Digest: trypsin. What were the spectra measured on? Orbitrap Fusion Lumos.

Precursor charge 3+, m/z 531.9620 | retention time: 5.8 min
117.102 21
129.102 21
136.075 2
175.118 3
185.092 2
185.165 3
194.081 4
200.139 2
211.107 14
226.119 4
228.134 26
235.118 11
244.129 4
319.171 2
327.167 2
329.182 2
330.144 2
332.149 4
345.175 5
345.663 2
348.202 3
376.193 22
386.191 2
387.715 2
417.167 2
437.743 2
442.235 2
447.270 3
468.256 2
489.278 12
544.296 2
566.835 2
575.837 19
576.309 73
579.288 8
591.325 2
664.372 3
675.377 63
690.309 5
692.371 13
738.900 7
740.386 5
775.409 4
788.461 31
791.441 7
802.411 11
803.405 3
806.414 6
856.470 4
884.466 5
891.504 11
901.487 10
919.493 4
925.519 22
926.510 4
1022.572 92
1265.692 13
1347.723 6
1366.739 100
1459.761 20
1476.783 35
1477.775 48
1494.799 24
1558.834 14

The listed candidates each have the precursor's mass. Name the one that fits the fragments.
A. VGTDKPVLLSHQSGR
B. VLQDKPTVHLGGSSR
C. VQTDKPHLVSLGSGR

Pick C, VQTDKPHLVSLGSGR. Matched b and y ions by option: 3 for A, 3 for B and 17 for C.

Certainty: 0.99
Fragment assignments: y1 +R = 175.118, y3 +SG = 319.171, y4 +G = 376.193, y5 +L = 489.278, y6 +S = 576.309, y7 +V = 675.377, y8 +L = 788.461, y9 +H = 925.519, y10 +P = 1022.572, y11++ +K = 575.837, y12 +D = 1265.692, y13 +T = 1366.739, y14 +Q = 1494.799, b2 +VQ = 228.134, b3 +T = 329.182, b7 = 806.414, b8 +L = 919.493, y11-H2O++ = 566.835, y14-H2O = 1476.783, y14-NH3 = 1477.775, y14-H2O++ = 738.900, b2-NH3 = 211.107, b8-H2O = 901.487, b10-H2O++ = 544.296, a2 = 200.139, a8 = 891.504, PH internal = 235.118, DK internal = 244.129, TDK-H2O internal = 327.167, TDK internal = 345.175, PHL internal = 348.202, PHLV internal = 447.270